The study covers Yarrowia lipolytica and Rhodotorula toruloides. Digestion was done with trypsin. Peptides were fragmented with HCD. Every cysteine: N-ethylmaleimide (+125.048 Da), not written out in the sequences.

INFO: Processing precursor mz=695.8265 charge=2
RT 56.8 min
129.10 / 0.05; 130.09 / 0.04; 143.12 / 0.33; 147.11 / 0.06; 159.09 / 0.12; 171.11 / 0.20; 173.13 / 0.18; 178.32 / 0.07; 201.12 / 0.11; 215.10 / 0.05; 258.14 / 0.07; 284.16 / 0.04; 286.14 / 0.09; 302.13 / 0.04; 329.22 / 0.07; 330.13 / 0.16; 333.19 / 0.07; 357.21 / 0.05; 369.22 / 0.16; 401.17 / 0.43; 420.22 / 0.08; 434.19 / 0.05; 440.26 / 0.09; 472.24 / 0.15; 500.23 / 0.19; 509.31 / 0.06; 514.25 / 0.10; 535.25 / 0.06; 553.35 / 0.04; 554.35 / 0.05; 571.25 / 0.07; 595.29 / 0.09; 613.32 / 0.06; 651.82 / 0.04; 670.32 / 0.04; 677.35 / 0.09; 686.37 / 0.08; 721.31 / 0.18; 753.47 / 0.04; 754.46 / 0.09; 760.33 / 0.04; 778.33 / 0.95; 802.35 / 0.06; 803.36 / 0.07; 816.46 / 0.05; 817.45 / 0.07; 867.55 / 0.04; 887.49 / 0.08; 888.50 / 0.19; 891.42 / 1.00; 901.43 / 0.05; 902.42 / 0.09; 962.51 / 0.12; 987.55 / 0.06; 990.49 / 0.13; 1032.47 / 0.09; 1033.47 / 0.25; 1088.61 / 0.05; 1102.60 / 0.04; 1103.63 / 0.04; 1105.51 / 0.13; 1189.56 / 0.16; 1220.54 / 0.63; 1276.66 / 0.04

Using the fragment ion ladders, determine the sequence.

Precursor: m/z 695.8265; charge: 2+; neutral mass: 1389.638 Da.

y fragments, read from the C-terminus, starting with one water and one proton (19.018):
y1 147.11: +128.09 = K
y2 333.19: +186.08 = W
y3 420.22: +87.03 = S
y4 535.25: +115.03 = D
y ion 721.31: +186.06 = a gap that fits W, or A + D, or E + G (order open)
y ion 778.33: +57.02 = G
y ion 891.42: +113.09 = L/I
y ion 990.49: +99.07 = V
y ion 1105.51: +115.02 = D
y ion 1220.54: +115.03 = D
Delta mass, final y ion to intact peptide (MH+): 170.11 = a gap that fits A + V, or G + L/I (order open)

b series, N-terminal residue first, counted from a proton (1.007):
b2 171.11: +170.10 = a gap that fits A + V, or G + L/I (order open)
b3 286.14: +115.03 = D
b4 401.17: +115.03 = D
b5 500.23: +99.06 = V
b6 613.32: +113.09 = L/I

So far the sequence reads <170.10>DDVLG<186.06>DSWK, with masses in place of the unread parts. Mass does not tell L from I, so L stands for either.

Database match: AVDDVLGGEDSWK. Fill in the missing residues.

The gap of 170.10 is AV, calculated 170.106.
The gap of 186.06 is GE, calculated 186.064.
Whole peptide: calculated 1389.641 Da, measured 1389.638.

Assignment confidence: 99%
Fragment annotation: 129.10 -> y1-H2O, 130.09 -> y1-NH3, 143.12 -> a2, 147.11 -> y1, 159.09 -> immonium W, 171.11 -> b2, 215.10 -> VD internal, 258.14 -> a3, 286.14 -> b3, 330.13 -> VDD internal, 333.19 -> y2, 401.17 -> b4, 420.22 -> y3, 472.24 -> a5, 500.23 -> b5, 535.25 -> y4, 613.32 -> b6, 721.31 -> y6, 760.33 -> y7-H2O, 778.33 -> y7, 891.42 -> y8, 990.49 -> y9, 1105.51 -> y10, 1220.54 -> y11